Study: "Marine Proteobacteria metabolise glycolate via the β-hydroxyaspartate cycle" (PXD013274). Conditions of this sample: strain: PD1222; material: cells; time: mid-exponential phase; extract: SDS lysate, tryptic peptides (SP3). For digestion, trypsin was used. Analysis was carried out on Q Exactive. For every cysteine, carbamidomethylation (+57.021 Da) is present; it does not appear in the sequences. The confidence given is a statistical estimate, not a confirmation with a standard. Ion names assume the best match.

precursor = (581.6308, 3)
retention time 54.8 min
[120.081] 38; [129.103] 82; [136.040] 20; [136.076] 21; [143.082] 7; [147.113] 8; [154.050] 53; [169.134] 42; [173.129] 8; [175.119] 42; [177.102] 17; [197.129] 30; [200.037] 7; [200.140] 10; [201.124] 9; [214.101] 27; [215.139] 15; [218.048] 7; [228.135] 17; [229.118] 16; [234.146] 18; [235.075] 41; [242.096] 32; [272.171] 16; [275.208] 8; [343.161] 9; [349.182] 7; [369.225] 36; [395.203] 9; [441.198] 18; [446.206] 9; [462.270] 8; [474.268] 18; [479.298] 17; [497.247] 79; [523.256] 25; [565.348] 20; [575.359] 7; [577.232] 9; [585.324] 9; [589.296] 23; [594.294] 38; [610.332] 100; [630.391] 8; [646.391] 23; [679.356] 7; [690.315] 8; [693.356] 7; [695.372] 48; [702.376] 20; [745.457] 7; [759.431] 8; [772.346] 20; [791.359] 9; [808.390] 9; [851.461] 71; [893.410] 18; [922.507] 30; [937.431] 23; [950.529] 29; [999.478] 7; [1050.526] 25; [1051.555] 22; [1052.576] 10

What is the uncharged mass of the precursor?
Mass (neutral) 1741.871 Da, computed as (m/z − 1.00728) × 3.

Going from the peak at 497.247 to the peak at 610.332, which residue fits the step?
The distance between the peaks is 113.085, which fits the residue mass of leucine or isoleucine (L/I), 113.084.

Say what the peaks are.
147.113: y1 +K; 234.146: y2 +S; 523.256: y5 +GTM; 594.294: y6 +A; 693.356: y7 +V; 808.390: y8 +D; 937.431: y9 +E; 497.247: b4; 610.332: b5 +I; 1050.526: b9; 129.103: y1-H2O; 791.359: y8-NH3; 228.135: internal VAG; 343.161: internal DVAG; 441.198: internal PVED

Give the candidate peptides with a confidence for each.
* RQPDIPVEDVAGTMSK, almost certain
Probably co-isolated: SM[Oxidation]VENLTVGVSEGFKK/3 at m/z 580.97, with 235.075: b2; 275.208: y2; 479.298: y4; 577.232: b5; 690.315: b6; 695.372: y6; 851.461: y8; 950.529: y9